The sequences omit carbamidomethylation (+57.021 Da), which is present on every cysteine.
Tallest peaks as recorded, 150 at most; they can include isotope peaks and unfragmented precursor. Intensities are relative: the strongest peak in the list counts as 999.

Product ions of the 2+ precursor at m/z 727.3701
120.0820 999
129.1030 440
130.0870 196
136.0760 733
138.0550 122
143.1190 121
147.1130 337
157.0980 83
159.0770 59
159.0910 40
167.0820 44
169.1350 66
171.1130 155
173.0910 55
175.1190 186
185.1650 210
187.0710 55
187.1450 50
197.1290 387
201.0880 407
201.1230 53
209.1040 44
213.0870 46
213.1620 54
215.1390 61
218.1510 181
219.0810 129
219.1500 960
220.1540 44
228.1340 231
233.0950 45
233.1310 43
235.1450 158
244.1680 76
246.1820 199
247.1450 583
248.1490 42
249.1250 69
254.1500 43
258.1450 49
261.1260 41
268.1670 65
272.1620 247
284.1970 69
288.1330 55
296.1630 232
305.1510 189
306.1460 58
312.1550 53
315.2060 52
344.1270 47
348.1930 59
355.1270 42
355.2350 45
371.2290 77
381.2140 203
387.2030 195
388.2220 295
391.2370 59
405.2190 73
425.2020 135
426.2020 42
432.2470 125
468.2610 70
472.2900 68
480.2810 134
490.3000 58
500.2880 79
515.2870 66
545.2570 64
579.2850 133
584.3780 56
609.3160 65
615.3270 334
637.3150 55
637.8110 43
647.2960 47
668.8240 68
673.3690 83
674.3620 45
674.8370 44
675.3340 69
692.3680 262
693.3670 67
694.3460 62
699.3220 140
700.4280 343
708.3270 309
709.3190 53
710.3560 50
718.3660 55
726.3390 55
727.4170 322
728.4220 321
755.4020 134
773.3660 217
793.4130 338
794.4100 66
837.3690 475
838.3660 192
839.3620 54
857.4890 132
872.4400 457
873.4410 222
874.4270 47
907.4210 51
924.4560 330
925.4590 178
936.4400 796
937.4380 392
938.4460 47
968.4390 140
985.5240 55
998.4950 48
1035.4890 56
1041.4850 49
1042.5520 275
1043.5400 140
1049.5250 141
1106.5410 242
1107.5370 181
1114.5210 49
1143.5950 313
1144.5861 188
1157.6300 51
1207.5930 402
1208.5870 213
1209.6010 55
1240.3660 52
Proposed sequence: VFTGIVEEM[Oxidation]GEVK
Confidence: 0.99
Other contenders: none found
Modifications: oxidation on M9 | Elemental formula: C64H104N14O22S | Cleavages seen: 10 of 12 | Order not fixed by the main ion series: V1-F2, G10-E11
Labelled peaks:
  120.0820 Imm-F
  129.1030 y1-H2O+
  130.0870 y1-NH3+
  147.1130 y1+
  219.1500 a2+
  220.1540 a2+ M+1
  246.1820 y2+
  247.1450 b2+
  248.1490 b2+ M+1
  254.1500 int. TGI-H2O
  272.1620 int. TGI
  288.1330 int. FTG-H2O
  306.1460 int. FTG
  348.1930 b3+
  371.2290 int. TGIV
  387.2030 b4-H2O+
  405.2190 b4+
  432.2470 y4+
  500.2880 b5-H2O+
  515.2870 y5-CH4SO+
  545.2570 y10-NH3++
  579.2850 y5+
  668.8240 y12-H2O++
  708.3270 y6+
  718.3660 parent-H2O++
  773.3660 y7-CH4SO+
  837.3690 y7+
  838.3660 y7+ M+1
  839.3620 y7+ M+2
  872.4400 y8-CH4SO+
  873.4410 y8-CH4SO+ M+1
  936.4400 y8+
  937.4380 y8+ M+1
  938.4460 y8+ M+2
  985.5240 y9-CH4SO+
  1042.5520 y10-CH4SO+
  1049.5250 y9+
  1106.5410 y10+
  1107.5370 y10+ M+1
  1143.5950 y11-CH4SO+
  1207.5930 y11+
  1208.5870 y11+ M+1
  1209.6010 y11+ M+2

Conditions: Material from Arabidopsis thaliana was analysed. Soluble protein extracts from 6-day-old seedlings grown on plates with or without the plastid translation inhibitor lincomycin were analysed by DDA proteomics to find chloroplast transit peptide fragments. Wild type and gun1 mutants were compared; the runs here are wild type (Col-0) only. The protease here was trypsin. Spectra from Q Exactive.